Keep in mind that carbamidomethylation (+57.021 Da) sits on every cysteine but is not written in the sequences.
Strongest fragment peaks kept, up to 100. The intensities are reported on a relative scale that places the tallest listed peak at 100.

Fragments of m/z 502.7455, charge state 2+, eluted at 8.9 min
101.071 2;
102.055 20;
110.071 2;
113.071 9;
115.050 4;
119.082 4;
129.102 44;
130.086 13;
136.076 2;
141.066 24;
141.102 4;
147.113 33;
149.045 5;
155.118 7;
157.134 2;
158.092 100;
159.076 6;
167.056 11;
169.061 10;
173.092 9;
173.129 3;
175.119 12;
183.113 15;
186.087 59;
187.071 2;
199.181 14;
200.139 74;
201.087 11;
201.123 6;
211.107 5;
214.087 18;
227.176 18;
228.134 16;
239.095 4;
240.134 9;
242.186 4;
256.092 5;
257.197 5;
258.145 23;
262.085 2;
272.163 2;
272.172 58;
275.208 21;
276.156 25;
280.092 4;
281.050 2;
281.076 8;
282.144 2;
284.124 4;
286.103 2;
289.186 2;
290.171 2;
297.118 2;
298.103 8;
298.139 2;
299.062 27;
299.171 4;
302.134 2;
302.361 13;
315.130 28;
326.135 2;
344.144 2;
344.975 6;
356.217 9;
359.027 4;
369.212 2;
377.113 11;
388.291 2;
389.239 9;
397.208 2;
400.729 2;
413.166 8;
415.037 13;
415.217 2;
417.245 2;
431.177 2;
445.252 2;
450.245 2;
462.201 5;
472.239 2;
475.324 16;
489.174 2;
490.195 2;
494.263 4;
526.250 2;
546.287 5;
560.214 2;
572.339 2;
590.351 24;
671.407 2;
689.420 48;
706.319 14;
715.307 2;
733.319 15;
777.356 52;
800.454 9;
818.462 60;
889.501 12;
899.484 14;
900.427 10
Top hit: TCDIKDPR
Estimated confidence: 60%
Competing matches: nothing close
Precursor neutral mass: 1003.476 Da
Ion assignments:
* 175.119 = y1
* 272.172 = y2
* 262.085 = b2
* 377.113 = b3
* 490.195 = b4
* 733.319 = b6
* 158.092 = y1-NH3
* 715.307 = b6-H2O
* 462.201 = a4
Probably co-isolated: NAEVDSIKK (2+), giving y1 147.113, b2 186.087, y2 275.208, b3 315.130, y3 388.291, y4 475.324, y5 590.351, y6 689.420, y7 818.462, y8 889.501

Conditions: The sample is from Legionella pneumophila. The protein sample was treated with trypsin for digestion. Spectra were acquired by HCD fragmentation; the instrument was Q Exactive.